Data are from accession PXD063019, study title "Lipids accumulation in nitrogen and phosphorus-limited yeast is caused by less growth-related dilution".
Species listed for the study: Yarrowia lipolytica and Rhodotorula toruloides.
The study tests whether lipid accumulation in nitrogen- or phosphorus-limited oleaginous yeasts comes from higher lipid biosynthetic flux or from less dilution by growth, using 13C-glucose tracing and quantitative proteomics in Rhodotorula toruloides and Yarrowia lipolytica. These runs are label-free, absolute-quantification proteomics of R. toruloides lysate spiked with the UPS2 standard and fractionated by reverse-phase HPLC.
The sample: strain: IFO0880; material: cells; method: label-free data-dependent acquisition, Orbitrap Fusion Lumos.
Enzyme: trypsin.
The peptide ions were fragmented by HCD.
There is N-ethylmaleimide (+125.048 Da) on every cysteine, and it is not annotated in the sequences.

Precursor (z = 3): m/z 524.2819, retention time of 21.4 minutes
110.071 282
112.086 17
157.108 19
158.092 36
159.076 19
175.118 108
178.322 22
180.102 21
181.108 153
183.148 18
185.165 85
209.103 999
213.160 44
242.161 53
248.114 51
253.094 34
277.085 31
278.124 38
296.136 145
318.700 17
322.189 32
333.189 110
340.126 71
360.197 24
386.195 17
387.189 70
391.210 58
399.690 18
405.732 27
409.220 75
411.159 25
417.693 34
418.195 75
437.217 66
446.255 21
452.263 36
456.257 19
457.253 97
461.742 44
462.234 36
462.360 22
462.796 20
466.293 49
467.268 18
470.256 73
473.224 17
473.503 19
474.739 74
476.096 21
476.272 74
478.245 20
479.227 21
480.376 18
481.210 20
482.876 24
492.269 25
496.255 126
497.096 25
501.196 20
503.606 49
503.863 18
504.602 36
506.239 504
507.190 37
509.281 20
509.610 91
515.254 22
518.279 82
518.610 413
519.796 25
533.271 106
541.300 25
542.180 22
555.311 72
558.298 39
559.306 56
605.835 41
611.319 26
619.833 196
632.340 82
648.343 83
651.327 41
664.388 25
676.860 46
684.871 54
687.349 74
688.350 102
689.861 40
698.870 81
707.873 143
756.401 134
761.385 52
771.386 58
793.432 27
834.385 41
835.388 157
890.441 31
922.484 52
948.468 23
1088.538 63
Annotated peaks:
- 175.118: y1
- 333.189: y3
- 462.234: y4
- 533.271: y5
- 632.340: y6
- 761.385: y7
- 1088.538: y10
- 651.327: y12²⁺
- 707.873: y13²⁺
- 242.161: b4²⁺
- 405.732: b7²⁺
- 470.256: b8²⁺
- 519.796: b9²⁺
- 555.311: b10²⁺
- 619.833: b11²⁺
- 648.343: b12²⁺
- 698.870: b13²⁺
- 157.108: y1-H2O
- 158.092: y1-NH3
- 515.254: y5-H2O
- 466.293: b4-NH3
- 664.388: b6-NH3
- 793.432: b7-NH3
- 922.484: b8-NH3
- 461.742: b8-NH3²⁺
- 611.319: b11-NH3²⁺
- 689.861: b13-H2O²⁺
- 518.279: parent-H2O³⁺
- 518.610: parent-NH3³⁺
- 112.086: immonium R-NH3
Proposed peptide: RIGRPTEEVAEGTR
Confidence: almost certain, 99%
Alternative assignments: none
Calculated monoisotopic mass: 1569.8223 Da | Share of listed intensity explained: 31% | Cleavages seen: 10 of 13 | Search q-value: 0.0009 | Neutral mass: 1569.824 Da | Residues the ladder does not order: G3-R4, P5-E7
Apparently also in the isolation window: VLM[Oxidation]ETPANR (2+, m/z 523.77): b2 213.160, b3 360.197, y4 457.253, y6 687.349, y7 834.385